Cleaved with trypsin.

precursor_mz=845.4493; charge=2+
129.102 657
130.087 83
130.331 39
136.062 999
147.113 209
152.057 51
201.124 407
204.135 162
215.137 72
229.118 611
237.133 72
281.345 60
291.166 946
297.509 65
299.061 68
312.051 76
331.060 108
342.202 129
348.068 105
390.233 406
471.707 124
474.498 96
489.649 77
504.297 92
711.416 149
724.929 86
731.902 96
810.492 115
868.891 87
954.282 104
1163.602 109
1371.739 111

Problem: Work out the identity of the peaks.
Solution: 147.113: y1 | 204.135: y2 | 291.166: y3 | 390.233: y4 | 711.416: y7 | 810.492: y8 | 229.118: b2 | 342.202: b3 | 1163.602: b11 | 129.102: y1-H2O | 130.087: y1-NH3 | 201.124: a2 | 237.133: internal HV

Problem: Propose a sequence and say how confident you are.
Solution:
  VELENGHTVLAHVSGK (0.99)